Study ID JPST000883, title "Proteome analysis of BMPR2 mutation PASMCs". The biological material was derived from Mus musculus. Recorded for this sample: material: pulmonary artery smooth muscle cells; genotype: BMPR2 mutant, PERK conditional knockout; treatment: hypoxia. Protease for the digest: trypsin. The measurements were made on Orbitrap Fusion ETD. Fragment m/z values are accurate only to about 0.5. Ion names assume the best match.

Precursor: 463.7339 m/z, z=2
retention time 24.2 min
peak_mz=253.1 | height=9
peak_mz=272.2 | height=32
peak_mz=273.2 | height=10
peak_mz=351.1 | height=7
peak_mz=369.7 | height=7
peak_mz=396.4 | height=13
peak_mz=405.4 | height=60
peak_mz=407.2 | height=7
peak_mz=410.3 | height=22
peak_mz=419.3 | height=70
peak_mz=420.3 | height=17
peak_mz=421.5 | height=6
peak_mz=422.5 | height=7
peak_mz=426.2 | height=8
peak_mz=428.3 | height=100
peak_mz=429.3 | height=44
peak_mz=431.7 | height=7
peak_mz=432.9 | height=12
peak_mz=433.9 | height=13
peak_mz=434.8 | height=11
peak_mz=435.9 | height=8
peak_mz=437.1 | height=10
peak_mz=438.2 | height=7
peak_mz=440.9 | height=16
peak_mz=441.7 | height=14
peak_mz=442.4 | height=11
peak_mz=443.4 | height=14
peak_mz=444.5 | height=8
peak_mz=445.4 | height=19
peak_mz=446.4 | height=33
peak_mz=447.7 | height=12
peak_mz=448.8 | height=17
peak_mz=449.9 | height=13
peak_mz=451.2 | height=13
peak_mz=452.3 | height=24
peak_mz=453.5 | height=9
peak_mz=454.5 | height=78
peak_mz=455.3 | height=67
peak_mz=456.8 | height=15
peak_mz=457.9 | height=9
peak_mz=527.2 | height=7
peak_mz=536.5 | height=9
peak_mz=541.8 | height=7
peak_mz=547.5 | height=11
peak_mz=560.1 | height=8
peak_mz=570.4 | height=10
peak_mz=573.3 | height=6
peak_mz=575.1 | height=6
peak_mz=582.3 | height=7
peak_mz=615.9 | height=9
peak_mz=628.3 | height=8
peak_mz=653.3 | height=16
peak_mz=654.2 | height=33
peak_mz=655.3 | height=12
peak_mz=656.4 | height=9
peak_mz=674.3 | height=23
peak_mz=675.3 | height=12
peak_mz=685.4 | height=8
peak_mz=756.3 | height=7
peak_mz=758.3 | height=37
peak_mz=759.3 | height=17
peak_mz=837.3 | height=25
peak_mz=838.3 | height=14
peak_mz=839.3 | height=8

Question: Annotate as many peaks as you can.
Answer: y2+ 253.1, b7++ or y7-H2O++ 419.3, y7++ 428.3, precursor-H2O++ 454.5, b5+ 527.2, b6+ 674.3, b6+ M+1 675.3, y6+ 758.3, y6+ M+1 759.3, b7+ 837.3, b7+ M+1 838.3

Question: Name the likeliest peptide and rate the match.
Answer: APTKEFYA
P(correct): 98%